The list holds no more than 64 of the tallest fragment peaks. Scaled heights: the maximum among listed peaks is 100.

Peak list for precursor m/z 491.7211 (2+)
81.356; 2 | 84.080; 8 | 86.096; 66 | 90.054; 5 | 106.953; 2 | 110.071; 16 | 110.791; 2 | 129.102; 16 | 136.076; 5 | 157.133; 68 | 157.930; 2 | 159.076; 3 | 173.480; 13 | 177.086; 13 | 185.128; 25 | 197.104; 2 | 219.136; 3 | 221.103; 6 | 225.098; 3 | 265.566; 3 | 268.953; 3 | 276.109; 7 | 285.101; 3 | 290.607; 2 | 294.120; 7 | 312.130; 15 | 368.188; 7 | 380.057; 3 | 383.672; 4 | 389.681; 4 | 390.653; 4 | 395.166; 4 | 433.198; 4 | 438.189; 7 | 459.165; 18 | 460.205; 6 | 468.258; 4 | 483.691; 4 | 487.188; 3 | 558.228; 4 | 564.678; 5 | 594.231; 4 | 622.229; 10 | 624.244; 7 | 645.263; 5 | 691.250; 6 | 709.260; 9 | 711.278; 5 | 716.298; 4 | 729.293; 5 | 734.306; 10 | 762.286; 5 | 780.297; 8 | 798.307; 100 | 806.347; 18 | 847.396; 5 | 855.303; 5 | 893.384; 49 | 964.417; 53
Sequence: ALSSHM(ox)YSA
Estimated confidence: 99%
Other possibilities: none close
PTMs: oxidation on M6; Calculated monoisotopic mass: 981.4226 Da; Explained intensity: 67%; Bonds covered: 6 of 8; Protein match: Mitotic checkpoint serine/threonine-protein kinase BUB1 (BUB1, O43683); Location: 665-673; Species: Homo sapiens; Observed mass: 981.428 Da; Residues whose order the peaks leave open: A1-L2, M6-Y7
Annotation:
imm(L/I): 86.096
y(1): 90.054
imm(H): 110.071
imm(Y): 136.076
a(2): 157.133
y(2)-H2O: 159.076
y(2): 177.086
b(2): 185.128
int(SH-CO): 197.104
int(SH): 225.098
int(HM(ox)): 285.101
int(SSH-H2O): 294.120
int(SSH): 312.130
y(7)-H2O 2+: 390.653
b(8)-H2O 2+: 438.189
int(SSHM(ox)): 459.165
y(4): 487.188
y(5): 624.244
y(6): 711.278
y(7)-CH4SO: 734.306
y(7)-H2O: 780.297
y(7): 798.307
b(7): 806.347
y(8)-CH4SO: 847.396
b(8): 893.384

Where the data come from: The sample derives from Homo sapiens. Sample details: run type: fraction series; strain: SK-N-MC expressing HLA-A*02:01; material: cells; health: Ewing sarcoma; treatment: untreated; extract: HLA class I peptides (bb7.2 immunoprecipitation); fraction: 3. Digestion: none; peptides measured without protease treatment. MS used: Orbitrap Fusion.